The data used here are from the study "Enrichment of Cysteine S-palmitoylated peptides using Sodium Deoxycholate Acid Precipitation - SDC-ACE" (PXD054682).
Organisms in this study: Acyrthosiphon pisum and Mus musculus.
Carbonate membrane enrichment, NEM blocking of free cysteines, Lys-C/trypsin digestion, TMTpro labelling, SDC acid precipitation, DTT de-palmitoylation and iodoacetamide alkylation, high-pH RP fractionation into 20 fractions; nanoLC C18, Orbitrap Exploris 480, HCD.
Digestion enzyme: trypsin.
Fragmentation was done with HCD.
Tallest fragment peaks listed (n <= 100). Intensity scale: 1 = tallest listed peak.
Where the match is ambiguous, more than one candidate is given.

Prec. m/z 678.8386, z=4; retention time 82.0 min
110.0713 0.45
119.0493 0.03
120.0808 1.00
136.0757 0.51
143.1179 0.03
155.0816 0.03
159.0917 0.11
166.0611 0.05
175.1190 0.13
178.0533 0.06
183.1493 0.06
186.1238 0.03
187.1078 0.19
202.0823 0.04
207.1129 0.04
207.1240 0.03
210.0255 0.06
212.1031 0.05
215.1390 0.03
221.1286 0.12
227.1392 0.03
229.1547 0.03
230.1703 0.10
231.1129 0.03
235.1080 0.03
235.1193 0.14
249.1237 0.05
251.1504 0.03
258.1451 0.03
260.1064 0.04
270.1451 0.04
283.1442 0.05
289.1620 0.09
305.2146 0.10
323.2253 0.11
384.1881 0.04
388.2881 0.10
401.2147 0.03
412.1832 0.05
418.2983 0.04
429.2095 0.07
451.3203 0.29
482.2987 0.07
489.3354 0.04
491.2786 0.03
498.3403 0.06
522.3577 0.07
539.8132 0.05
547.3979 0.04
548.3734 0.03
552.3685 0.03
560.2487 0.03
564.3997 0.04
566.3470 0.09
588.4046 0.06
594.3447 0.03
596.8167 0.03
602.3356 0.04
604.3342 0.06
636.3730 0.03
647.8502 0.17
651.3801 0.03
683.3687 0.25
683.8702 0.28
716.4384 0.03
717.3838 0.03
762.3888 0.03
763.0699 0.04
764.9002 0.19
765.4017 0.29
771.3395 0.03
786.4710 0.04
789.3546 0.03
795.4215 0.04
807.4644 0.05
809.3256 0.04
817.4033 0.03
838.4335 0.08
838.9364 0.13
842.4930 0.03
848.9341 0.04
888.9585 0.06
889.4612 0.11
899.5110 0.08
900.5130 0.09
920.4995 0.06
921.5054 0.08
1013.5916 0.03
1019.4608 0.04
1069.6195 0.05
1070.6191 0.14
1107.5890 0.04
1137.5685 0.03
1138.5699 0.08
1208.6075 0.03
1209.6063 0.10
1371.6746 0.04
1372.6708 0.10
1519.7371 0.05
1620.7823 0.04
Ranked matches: {"AGSNVMQTFTFYASEDK[TMTpro]LENR": "99%"}
PTMs: a TMTpro tag on K17
Error: +2.5 ppm
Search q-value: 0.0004
Observed mass: 2711.325 Da
Matched peaks: 120.0808: imm(F); 136.0757: imm(Y); 175.1190: y1; 289.1620: y2; 305.2146: cleaved tag; 401.2147: a5; 412.1832: b5-NH3; 429.2095: b5; 482.2987: y5^2+; 539.8132: y6^2+; 560.2487: b6; 604.3342: y7^2+; 647.8502: y8^2+; 683.3687: y9^2+; 683.8702: y9^2+ isotope; 764.9002: y10^2+; 765.4017: y10^2+ isotope; 771.3395: b8-H2O; 789.3546: b8; 838.4335: y11^2+; 838.9364: y11^2+ isotope; 888.9585: y12^2+; 889.4612: y12^2+ isotope; 1019.4608: b10-H2O